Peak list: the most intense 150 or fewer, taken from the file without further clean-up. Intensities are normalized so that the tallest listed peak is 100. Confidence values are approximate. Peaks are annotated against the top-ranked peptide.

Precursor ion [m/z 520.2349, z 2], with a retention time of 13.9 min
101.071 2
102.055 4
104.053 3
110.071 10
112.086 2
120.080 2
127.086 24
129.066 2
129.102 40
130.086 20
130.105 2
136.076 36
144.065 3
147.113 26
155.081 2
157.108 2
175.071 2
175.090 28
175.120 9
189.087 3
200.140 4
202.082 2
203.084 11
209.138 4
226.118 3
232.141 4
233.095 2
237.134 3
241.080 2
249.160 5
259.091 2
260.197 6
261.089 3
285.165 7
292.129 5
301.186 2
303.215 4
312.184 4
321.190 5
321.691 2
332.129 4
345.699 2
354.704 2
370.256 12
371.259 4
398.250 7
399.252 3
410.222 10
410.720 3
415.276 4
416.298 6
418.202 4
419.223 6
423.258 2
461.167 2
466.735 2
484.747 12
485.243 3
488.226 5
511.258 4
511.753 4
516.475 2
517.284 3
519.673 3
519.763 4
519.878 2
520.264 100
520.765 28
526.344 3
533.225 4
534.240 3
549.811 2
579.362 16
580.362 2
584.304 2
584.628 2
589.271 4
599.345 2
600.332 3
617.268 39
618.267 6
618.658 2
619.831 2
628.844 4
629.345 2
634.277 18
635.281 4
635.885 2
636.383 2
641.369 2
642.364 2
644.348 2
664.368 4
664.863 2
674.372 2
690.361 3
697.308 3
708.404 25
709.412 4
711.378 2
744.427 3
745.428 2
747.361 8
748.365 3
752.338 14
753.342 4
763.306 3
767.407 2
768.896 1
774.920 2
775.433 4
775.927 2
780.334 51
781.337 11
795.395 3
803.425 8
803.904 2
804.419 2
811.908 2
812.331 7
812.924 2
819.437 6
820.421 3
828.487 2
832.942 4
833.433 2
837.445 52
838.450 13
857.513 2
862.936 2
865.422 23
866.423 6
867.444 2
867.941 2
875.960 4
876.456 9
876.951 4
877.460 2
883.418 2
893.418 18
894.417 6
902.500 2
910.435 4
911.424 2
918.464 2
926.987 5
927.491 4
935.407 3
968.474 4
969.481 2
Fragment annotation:
175.12,y(1) +R
418.20,y(3) +EN
589.27,y(5) +NG
752.34,y(6) +Y
157.11,y(1)-H2O
102.06,immonium E
112.09,immonium R-NH3
136.08,immonium Y
753.34,y(6)+i
Proposed peptides:
1) TWYNGENR (confidence 90%)
Formula: C45H62N14O15; Calculated mass: 1038.4519 Da; Precursor mass error: +3.2 ppm; Bond coverage: 4 of 7; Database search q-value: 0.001; Source protein: Autotransporter-associated beta strand repeat protein (AMLFYP55_00357, A0A6N2RFY1); Protein's organism: Akkermansia muciniphila; Order taken from the database: T1-W2, N4-G5, E6-N7
Further peaks fit a co-eluting peptide: RAMEEYIK [z=2] - y(1) 147.11, y(2) 260.20, y(3) 423.26, b(4) 488.23, b(5) 617.27, b(6) 780.33, y(7) 883.42, b(7) 893.42

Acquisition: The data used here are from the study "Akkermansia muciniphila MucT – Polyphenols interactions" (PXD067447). The sample was obtained from Akkermansia muciniphila ATCC BAA-835. Recorded for this sample: strain: MucT (ATCC BAA-835); material: cells; medium: basal medium; treatment: vehicle control; time: 21 h. Digestion of the proteins employed trypsin. Fragmentation by HCD; spectra measured on Orbitrap Exploris 480.